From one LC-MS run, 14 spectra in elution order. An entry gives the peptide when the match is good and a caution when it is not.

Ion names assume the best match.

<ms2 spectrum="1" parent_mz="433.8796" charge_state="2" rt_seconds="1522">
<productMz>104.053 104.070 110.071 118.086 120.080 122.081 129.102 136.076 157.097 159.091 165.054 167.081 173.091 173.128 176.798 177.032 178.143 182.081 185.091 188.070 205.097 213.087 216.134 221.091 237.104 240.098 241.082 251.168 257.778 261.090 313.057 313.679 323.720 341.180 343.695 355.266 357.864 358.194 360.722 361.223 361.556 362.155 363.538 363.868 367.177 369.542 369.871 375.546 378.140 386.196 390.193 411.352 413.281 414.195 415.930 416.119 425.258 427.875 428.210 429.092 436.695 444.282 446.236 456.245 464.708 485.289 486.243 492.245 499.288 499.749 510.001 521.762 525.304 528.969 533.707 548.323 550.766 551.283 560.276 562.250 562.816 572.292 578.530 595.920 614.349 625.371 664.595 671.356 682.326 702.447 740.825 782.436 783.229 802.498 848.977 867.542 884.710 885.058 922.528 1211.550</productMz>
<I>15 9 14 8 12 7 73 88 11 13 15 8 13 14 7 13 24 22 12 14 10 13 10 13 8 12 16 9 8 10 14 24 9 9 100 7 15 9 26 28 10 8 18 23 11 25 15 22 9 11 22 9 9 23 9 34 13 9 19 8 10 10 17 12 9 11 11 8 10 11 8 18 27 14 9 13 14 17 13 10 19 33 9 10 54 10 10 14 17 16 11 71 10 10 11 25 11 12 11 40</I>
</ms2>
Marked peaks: no assignments
Candidate: no confident match

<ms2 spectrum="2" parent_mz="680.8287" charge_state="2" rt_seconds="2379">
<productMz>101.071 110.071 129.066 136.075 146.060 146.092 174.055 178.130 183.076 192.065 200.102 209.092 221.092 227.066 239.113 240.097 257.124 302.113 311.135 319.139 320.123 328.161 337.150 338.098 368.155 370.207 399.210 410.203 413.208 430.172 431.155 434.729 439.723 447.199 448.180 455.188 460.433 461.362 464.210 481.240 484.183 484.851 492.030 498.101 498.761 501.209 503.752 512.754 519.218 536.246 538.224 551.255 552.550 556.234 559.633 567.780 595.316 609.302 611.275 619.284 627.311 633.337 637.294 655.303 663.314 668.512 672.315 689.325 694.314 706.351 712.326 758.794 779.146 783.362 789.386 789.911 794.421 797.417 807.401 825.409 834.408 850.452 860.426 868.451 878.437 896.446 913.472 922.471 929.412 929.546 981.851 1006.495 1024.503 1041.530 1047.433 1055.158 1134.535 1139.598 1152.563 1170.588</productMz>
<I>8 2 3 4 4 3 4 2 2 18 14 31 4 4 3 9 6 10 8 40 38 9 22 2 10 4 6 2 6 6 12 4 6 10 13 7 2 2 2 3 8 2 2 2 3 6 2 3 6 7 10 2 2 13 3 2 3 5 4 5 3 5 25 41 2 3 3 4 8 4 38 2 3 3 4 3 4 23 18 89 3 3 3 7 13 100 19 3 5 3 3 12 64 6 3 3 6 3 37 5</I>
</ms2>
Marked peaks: no assignments
Candidate: none found

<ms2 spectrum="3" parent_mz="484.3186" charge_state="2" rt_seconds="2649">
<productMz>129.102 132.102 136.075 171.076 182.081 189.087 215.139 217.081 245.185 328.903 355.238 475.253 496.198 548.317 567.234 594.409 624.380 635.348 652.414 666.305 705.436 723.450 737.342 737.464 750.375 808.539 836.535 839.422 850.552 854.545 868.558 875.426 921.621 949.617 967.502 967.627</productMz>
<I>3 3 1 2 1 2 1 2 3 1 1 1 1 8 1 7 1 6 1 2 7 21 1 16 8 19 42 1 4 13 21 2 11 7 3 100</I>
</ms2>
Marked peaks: no assignments
Candidate: no peptide assigned

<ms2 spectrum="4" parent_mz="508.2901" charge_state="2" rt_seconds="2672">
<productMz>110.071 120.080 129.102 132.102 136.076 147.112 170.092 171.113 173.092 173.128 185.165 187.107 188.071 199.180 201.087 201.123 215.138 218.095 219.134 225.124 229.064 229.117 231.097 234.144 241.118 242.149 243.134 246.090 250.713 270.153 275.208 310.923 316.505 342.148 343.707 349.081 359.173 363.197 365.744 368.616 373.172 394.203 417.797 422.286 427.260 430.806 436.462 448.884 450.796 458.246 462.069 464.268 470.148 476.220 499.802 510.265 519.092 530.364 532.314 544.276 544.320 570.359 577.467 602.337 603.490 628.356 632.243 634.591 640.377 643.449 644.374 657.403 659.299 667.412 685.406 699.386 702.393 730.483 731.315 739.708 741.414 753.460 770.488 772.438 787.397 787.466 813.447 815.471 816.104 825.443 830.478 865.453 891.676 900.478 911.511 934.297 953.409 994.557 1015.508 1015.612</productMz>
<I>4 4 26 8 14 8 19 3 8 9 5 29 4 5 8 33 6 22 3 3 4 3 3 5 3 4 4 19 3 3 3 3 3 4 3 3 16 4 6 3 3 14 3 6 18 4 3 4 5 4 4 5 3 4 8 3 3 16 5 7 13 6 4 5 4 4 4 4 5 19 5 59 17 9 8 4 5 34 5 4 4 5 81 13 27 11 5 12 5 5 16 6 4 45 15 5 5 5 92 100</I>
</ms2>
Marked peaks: 132.102 = y1, 218.095 = a2, 229.064 = b2-NH3, 242.149 = y2-H2O, 243.134 = y2-NH3, 246.090 = b2, 342.148 = b3-NH3, 359.173 = b3, 544.320 = y4, 628.356 = b5, 640.377 = y5-NH3, 657.403 = y5, 753.460 = y6-NH3, 770.488 = y6
Candidate: NMLLRQQL (prob. 90%)

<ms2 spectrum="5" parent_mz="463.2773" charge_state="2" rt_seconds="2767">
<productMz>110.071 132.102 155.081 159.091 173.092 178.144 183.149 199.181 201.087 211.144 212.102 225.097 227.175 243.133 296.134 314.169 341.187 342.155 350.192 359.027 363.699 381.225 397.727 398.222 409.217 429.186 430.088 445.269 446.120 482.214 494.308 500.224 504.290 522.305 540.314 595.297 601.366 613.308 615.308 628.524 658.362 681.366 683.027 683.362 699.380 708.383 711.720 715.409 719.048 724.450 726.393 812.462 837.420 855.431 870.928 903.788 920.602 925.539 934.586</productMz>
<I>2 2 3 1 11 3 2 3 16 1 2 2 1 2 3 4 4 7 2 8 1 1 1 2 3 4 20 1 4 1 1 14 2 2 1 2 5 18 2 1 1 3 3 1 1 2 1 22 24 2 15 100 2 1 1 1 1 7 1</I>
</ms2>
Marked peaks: no assignments
Candidate: none found
Several fragments fit a peptide of similar m/z: AEIIASHW, 2+, precursor 463.74. Ions: 201.087 = b2, 314.169 = b3, 342.155 = y2, 429.186 = y3, 500.224 = y4, 613.308 = y5, 726.393 = y6, 855.431 = y7

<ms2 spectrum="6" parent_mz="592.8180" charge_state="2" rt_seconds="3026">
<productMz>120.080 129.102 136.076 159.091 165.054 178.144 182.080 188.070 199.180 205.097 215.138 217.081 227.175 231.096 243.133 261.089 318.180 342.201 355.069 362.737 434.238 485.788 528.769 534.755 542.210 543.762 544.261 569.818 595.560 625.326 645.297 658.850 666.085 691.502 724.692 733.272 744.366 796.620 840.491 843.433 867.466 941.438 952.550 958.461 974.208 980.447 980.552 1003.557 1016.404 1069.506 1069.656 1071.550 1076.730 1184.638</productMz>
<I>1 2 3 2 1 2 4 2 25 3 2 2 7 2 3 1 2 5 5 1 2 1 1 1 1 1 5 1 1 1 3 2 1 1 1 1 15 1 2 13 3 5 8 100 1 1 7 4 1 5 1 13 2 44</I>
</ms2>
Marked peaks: 136.076 = immonium Y, 182.080 = y1, 199.180 = a2, 227.175 = b2, 342.201 = b3, 645.297 = y5, 744.366 = y6, 840.491 = b8, 843.433 = y7, 941.438 = y8-NH3, 958.461 = y8, 1003.557 = b9, 1071.550 = y9
Candidate: IIDVVRSGYY (prob. 98%)
Taxon: Homo sapiens

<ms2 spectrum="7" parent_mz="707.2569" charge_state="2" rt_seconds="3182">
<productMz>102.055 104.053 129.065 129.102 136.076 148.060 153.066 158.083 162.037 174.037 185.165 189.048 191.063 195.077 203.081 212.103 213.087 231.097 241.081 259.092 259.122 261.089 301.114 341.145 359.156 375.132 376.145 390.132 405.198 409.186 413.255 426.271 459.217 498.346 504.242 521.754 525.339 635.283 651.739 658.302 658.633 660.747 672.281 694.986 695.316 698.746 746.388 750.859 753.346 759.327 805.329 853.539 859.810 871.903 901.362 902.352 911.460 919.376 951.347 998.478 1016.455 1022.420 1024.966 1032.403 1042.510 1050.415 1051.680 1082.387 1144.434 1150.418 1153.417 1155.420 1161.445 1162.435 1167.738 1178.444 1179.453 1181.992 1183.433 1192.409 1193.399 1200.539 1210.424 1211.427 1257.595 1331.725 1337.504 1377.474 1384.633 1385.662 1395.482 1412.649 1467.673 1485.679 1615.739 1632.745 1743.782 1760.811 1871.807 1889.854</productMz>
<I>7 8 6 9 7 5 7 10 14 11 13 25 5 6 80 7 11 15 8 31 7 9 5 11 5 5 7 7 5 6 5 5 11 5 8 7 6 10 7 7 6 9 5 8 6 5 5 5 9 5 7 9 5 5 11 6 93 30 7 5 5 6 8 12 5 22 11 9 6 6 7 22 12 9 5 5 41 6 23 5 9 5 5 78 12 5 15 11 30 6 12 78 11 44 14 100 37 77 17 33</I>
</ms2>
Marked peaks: no assignments
Candidate: unknown

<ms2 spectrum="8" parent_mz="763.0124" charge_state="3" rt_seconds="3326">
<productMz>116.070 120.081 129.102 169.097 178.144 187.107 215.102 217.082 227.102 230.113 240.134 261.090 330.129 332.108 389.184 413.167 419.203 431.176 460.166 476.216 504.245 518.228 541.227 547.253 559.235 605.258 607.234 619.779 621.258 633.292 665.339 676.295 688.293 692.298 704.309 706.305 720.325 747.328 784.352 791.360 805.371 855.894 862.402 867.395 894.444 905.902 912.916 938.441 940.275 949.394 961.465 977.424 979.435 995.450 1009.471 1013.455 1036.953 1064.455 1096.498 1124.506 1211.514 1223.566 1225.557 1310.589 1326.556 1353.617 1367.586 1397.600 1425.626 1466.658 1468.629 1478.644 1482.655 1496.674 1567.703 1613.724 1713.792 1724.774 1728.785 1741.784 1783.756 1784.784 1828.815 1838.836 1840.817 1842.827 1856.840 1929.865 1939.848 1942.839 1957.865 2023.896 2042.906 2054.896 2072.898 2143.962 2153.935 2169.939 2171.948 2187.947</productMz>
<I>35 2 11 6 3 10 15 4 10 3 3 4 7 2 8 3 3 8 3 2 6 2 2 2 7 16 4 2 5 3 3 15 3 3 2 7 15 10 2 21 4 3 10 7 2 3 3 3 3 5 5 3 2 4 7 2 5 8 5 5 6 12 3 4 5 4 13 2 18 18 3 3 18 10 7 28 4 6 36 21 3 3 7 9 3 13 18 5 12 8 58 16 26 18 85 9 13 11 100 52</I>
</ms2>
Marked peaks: no assignments
Candidate: none found

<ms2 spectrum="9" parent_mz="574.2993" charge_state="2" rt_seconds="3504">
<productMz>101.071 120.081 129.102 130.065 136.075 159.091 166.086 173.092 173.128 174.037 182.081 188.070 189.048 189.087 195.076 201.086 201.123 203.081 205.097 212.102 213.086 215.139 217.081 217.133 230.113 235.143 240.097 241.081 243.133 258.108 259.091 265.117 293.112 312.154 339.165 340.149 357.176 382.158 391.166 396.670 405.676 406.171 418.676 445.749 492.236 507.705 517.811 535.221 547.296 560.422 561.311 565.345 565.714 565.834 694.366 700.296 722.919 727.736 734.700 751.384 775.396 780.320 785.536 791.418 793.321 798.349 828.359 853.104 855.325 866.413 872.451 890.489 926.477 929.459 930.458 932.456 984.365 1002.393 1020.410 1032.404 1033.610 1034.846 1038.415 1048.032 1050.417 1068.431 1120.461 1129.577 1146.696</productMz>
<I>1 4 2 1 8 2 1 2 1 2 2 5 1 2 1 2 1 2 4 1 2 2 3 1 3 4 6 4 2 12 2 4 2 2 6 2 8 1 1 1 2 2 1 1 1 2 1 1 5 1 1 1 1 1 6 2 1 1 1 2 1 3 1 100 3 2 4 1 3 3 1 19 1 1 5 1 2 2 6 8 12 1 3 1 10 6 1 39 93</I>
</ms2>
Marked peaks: 101.071 = a1, 120.081 = immonium F, 159.091 = immonium W, 205.097 = y1, 230.113 = a2, 240.097 = b2-H2O, 241.081 = b2-NH3, 258.108 = b2, 339.165 = b3-H2O, 340.149 = b3-NH3, 357.176 = b3, 445.749 = y7^2, 547.296 = y4, 694.366 = y5, 791.418 = y6, 890.489 = y7, 926.477 = b8-NH3
Candidate: QEVPFSRVW (prob. 95%)
Taxon: Homo sapiens

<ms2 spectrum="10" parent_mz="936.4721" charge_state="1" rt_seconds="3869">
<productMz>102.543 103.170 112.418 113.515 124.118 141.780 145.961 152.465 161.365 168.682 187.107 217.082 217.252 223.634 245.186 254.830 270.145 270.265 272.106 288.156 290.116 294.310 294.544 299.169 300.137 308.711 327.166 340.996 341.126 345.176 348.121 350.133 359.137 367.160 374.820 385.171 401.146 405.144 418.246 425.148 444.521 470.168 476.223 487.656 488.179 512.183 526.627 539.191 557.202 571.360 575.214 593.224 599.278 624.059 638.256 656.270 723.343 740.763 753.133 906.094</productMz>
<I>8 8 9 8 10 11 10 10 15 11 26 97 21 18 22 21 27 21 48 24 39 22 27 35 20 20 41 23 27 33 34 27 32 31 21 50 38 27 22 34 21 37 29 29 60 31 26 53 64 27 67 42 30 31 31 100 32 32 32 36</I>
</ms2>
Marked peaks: 217.082 = b2, 245.186 = y2, 348.121 = b3, 405.144 = b4, 488.179 = b5-H2O, 575.214 = b6-H2O, 593.224 = b6
Candidate: SEMGTSVLI (prob. 90%)
Taxon: Homo sapiens

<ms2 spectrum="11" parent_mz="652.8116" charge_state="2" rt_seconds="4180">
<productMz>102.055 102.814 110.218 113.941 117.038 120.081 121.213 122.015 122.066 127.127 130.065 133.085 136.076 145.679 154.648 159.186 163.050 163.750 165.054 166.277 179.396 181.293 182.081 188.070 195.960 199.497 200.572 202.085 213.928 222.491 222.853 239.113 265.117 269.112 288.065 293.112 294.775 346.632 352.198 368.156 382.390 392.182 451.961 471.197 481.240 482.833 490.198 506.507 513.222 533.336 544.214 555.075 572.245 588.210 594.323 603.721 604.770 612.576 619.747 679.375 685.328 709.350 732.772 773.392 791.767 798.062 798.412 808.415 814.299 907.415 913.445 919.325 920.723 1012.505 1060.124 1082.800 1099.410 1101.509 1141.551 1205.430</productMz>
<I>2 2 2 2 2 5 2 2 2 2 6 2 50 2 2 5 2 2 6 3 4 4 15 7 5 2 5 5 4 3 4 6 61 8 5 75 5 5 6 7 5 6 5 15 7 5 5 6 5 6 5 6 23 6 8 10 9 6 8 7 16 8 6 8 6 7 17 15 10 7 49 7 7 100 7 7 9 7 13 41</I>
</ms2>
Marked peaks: no assignments
Candidate: no confident match

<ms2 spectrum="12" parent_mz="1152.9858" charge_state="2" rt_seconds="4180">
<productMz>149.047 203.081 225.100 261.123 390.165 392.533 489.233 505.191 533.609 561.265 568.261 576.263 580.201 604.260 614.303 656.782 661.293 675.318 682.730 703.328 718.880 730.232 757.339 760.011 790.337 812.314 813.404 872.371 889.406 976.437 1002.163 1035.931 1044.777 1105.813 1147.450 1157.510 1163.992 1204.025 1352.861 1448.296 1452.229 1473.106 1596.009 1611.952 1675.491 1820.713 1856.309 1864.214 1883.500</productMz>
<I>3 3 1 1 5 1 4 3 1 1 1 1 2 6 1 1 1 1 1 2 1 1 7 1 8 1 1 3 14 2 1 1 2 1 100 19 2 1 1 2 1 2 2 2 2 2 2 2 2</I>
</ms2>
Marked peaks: no assignments
Candidate: unknown

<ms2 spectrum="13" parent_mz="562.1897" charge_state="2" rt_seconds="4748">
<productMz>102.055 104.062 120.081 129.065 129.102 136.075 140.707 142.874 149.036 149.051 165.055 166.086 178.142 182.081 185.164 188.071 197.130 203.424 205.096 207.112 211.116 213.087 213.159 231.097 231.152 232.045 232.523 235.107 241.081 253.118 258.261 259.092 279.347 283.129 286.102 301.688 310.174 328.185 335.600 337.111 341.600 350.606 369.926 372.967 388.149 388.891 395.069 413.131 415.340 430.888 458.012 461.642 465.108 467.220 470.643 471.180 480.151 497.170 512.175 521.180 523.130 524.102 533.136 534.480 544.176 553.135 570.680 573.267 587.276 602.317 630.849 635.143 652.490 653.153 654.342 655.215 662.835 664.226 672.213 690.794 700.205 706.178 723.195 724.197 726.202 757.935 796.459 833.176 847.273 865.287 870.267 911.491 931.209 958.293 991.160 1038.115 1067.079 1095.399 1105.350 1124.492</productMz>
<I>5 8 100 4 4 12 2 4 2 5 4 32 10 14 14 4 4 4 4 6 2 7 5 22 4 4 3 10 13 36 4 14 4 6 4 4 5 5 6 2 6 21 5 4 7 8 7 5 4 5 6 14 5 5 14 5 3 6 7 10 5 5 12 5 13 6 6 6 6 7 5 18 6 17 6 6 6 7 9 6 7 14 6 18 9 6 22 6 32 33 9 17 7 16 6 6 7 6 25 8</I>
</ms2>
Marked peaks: no assignments
Candidate: unassigned

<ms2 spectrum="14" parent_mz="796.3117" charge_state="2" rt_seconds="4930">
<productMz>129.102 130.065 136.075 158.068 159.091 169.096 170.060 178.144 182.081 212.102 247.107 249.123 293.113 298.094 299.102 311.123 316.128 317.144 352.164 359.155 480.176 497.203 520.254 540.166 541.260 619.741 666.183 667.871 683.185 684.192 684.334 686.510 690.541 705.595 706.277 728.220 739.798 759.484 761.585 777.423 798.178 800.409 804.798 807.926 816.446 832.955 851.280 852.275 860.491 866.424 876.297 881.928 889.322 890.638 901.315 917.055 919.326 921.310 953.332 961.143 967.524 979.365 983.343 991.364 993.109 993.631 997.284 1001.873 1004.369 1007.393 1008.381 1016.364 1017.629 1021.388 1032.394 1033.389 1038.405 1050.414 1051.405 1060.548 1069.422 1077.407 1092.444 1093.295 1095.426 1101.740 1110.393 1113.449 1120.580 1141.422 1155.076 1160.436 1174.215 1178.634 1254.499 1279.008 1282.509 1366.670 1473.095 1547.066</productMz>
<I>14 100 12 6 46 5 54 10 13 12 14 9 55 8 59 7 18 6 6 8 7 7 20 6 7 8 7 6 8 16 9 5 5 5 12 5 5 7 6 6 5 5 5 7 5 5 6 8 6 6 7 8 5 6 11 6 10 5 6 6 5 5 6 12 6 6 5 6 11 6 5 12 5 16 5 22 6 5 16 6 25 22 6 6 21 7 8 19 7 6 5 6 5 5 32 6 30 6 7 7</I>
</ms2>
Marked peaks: no assignments
Candidate: no confident match

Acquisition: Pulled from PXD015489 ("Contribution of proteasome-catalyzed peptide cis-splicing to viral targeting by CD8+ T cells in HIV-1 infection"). Organism: Homo sapiens. Recorded for this sample: strain: C8166; material: T cell line cells; treatment: HIV-1 IIIB infection; extract: HLA class I-bound peptides (W6/32 immunoprecipitation). The peptides went into the measurement without being digested by a protease. Data were collected on Orbitrap Fusion Lumos.